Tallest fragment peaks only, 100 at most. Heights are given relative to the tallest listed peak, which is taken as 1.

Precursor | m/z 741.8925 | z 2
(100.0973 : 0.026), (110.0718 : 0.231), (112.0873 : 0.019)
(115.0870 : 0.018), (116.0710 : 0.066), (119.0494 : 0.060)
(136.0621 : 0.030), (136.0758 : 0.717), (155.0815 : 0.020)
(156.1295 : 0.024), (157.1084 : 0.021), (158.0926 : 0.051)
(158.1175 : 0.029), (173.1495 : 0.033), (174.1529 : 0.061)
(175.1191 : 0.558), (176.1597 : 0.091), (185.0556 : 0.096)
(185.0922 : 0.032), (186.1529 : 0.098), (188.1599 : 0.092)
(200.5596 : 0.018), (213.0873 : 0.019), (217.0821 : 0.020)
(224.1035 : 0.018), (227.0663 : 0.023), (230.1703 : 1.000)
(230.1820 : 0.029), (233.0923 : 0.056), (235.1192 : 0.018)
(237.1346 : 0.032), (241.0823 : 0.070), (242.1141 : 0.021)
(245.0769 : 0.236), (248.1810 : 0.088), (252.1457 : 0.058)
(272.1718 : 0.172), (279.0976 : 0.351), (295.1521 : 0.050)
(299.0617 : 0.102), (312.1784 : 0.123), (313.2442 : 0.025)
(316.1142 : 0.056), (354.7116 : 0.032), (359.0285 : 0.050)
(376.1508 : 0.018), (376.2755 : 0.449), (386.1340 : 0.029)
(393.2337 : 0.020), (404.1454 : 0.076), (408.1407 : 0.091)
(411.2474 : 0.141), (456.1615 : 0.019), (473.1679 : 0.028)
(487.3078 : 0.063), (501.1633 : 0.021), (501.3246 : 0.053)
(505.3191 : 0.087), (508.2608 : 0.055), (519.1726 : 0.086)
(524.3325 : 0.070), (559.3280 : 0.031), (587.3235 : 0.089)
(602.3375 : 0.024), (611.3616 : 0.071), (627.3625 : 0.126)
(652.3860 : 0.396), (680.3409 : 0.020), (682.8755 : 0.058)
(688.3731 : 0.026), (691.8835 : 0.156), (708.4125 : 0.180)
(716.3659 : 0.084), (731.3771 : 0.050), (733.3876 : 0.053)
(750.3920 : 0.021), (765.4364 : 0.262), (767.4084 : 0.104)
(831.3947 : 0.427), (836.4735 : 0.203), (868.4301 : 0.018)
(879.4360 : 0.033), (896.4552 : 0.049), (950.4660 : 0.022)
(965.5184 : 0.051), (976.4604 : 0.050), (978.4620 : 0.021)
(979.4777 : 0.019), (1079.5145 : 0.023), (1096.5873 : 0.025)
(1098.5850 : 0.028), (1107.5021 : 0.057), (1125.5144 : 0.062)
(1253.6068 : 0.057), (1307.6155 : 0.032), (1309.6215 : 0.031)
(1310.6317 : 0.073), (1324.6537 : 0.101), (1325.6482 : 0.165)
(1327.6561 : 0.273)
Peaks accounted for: 230.1703 tag ion, 376.2755 y1, 487.3078 y2-H2O, 505.3191 y2, 559.3280 a2, 587.3235 b2, 652.3860 y3, 688.3731 a3, 716.3659 b3, 750.3920 y4-NH3, 767.4084 y4, 831.3947 b4, 879.4360 y5-NH3, 896.4552 y5, 950.4660 a5, 978.4620 b5, 1079.5145 a6, 1107.5021 b6
Ranking:
  (+229.16)-EK(+100.02)EDFEK(+229.16)	90%
PTMs: a TMT 6/10/11-plex tag on the N-terminus, succinylation on K2 and a TMT 6/10/11-plex tag on K7; Chemical formula: C60[13C]8H105N11[15N]2O23; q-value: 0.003; Protein: Bifunctional glutamate/proline--tRNA ligase (Eprs1, Q8CGC7); Location: 244-250; Neutral mass: 1481.770 Da; Residues the ladder does not order: E1-K2

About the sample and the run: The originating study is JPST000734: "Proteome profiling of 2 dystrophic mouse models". The sample was obtained from Mus musculus. The sample: strain: C57BL/6 background; material: tibialis anterior muscle; health: mixed: healthy and Duchenne muscular dystrophy models; time: 80 weeks of age; multiplexed genotypes: wild type, mdx, mdx52 (3 mice each); fraction: IEF fraction 15. The protease used was trypsin. MS2 spectra: HCD, acquired on Q Exactive.